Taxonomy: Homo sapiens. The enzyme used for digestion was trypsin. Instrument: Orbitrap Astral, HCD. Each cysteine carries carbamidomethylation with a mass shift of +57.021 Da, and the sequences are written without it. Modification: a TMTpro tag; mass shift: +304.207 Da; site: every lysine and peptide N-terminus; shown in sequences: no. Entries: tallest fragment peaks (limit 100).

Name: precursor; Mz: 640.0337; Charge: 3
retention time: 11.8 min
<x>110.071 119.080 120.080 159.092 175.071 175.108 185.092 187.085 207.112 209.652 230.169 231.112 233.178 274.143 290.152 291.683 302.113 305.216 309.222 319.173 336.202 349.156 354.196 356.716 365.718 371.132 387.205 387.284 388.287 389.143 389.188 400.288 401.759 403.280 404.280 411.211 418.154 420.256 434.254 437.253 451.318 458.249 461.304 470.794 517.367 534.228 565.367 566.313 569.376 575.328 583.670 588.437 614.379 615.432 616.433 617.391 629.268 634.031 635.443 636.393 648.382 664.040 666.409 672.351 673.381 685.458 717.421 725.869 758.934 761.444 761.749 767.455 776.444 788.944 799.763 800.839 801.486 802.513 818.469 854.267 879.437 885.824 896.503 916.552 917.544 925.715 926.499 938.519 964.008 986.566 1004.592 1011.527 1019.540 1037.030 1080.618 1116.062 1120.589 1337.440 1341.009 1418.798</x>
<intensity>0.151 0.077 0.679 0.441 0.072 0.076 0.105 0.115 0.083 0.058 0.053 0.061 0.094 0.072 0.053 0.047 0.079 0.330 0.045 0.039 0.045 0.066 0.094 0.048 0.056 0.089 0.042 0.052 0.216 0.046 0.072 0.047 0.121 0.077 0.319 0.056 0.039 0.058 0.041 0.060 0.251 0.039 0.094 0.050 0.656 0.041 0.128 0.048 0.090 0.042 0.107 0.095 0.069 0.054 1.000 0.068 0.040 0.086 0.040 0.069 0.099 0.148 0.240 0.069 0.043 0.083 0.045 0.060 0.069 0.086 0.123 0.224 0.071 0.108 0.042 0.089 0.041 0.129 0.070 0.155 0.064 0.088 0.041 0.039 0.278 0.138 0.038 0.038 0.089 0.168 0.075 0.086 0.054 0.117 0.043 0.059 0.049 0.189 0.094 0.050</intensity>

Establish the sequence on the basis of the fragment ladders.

Charge 3+ and m/z 640.0337 put the neutral mass of the precursor at 1917.079 Da.

y ladder, read from the C-terminal end, beginning with water plus a proton (19.018):
y1 451.318: +432.300 = K(+304.21)
y2 565.367: +114.049 = N
y3 666.409: +101.042 = T
y4 767.455: +101.046 = T
Step from the last y ion to MH+: 1150.63 = an unresolved gap

Starting from a proton (1.007), the b series reads from the N-terminus:
b1 404.280: +403.273 = V with the terminal +304.21
b2 517.367: +113.087 = L/I
b3 616.433: +99.066 = V
b4 802.513: +186.080 = W
b5 917.544: +115.031 = D

Between the cleavages of b 917.544 and y 767.455, by the precursor mass: 234.09 = a gap, perhaps A + Y, or F + S, or H + P

So far the sequence reads VLVWD(234.09 Da)TTNK, with masses in place of the unread parts. Leu and Ile weigh the same, so both are written L.

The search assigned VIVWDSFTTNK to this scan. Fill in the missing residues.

234.09: SF, 234.100 by calculation
Total: 1917.086 Da calculated, 1917.079 Da from the precursor.

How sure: confident, 99%
Matched peaks:
imm. F 120.080
imm. W 159.092
WD internal 302.113
whole tag 305.216
WDS-H2O internal 371.132
WDS internal 389.143
b1 404.280
y1 451.318
b2 517.367
y2 565.367
a3 588.437
b3 616.433
parent-H2O+++ 634.031
y3 666.409
y4 767.455
b4 802.513
y5-H2O 896.503
b5 917.544
b6-H2O 986.566